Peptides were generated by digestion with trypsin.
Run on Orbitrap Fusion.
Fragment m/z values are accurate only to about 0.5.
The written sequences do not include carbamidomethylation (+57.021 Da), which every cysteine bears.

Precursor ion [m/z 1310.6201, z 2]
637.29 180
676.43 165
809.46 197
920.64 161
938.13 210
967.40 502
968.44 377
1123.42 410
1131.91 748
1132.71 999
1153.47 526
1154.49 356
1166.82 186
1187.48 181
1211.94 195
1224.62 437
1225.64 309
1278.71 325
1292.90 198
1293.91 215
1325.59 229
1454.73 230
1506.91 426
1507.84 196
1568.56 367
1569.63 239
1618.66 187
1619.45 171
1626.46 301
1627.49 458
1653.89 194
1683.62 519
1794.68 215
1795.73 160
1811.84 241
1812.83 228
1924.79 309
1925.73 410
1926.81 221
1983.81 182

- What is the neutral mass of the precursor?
  Mass (neutral) 2619.226 Da, computed as (m/z − 1.00728) × 2.

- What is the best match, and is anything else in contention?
  FPLPQILQDNETAWSQDEEFGR [0.99]

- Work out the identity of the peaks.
  637.29 is y5, 809.46 is b7, 920.64 is b8-NH3, 967.40 is y8, 968.44 is y8 isotope, 1131.91 is y19++, 1153.47 is y9, 1154.49 is y9 isotope, 1166.82 is b10, 1224.62 is y10, 1225.64 is y10 isotope, 1325.59 is y11, 1454.73 is y12, 1568.56 is y13, 1569.63 is y13 isotope, 1653.89 is b14, 1683.62 is y14, 1794.68 is y15-NH3, 1795.73 is y15-NH3 isotope, 1811.84 is y15, 1812.83 is y15 isotope, 1924.79 is y16, 1925.73 is y16 isotope, 1983.81 is b17